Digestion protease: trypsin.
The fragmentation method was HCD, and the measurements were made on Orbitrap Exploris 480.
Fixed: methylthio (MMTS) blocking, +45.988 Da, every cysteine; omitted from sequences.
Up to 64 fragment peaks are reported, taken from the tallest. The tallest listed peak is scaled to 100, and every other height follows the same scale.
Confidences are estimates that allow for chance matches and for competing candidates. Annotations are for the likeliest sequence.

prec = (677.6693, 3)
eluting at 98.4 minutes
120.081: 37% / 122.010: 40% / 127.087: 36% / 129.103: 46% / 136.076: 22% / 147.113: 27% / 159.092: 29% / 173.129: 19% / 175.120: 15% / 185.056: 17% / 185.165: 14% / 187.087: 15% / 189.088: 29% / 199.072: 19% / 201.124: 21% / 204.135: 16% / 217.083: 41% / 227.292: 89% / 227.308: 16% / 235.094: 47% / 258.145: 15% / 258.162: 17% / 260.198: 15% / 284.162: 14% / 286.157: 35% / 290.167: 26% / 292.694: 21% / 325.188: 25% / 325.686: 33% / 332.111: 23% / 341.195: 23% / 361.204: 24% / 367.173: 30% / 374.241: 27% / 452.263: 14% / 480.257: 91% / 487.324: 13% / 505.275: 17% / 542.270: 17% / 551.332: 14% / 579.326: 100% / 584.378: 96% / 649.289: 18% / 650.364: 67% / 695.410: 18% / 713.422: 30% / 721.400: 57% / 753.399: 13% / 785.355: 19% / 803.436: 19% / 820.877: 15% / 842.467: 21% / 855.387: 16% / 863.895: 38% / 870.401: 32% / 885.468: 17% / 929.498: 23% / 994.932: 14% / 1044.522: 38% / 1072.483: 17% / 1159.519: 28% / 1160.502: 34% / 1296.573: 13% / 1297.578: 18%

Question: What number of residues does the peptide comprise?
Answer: 18 amino acid residues.

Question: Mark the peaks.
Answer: 147.113 y1 +K, 260.198 y2 +L, 374.241 y3 +N, 487.324 y4 +I, 584.378 y5 +P, 292.694 y5²⁺, 713.422 y6 +E, 842.467 y7 +E, 929.498 y8 +S, 1044.522 y9 +D, 286.157 b2 +VW, 129.103 y1-H2O, 695.410 y6-H2O, 753.399 b7-H2O, 258.162 a2, 258.145 int GIS, 325.188 int PIN, 332.111 int SED, 159.092 imm W

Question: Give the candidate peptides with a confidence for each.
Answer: VWSLDGISEDSEEPINLK
Match confidence: 0.99

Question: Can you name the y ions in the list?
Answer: y1, y2, y3, y4, y5, y6, y7, y8 and y9.